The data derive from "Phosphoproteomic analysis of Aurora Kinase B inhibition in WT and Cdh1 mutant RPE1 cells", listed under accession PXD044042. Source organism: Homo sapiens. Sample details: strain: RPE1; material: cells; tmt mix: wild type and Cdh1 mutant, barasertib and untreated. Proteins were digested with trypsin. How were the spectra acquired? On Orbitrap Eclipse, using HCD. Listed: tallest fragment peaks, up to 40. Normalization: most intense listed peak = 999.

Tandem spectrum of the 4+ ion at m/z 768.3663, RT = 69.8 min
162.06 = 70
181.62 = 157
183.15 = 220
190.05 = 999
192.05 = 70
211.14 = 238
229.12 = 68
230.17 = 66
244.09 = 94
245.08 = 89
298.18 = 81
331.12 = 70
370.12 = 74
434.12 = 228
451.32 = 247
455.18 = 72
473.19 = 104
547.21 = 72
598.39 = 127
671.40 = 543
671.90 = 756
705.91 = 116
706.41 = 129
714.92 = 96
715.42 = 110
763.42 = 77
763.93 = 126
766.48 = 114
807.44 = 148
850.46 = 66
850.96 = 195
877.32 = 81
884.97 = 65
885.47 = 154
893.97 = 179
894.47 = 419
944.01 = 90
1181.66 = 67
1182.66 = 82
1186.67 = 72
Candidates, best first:
1) [Acetyl]-M[Oxidation]EDLDQSPLVSSSDS[Phospho]PPRPQPAFK[TMTpro] 90%
Modified residues: acetylation on the N-terminus, oxidation on M1, phosphorylation on S15 and a TMTpro tag on K24 | Formula: C123[13C]7H206N31[15N]2O48PS | Calculated monoisotopic mass: 3069.4327 Da | Cleavages seen: 8 of 23 | From protein: Reticulon-4 (RTN4, Q9NQC3) | Species: Homo sapiens | Precursor neutral mass: 3069.436 Da
Ion assignments:
451.32	y1
598.39	y2
766.48	y4
671.40	y9++
190.05	b1
434.12	b3
547.21	b4
877.32	b7
705.91	y10-H3PO4++
763.42	y11-H3PO4++
850.46	y13-H3PO4++
893.97	y14-H3PO4++
370.12	b3-CH4SO
162.06	a1
183.15	internal PL-CO
211.14	internal PL
229.12	internal DL
244.09	internal DQ
245.08	internal ED
298.18	internal SPL
331.12	internal DQS
473.19	internal EDLD
671.90	y9++ 13C
706.41	y10-H3PO4++ 13C
763.93	y11-H3PO4++ 13C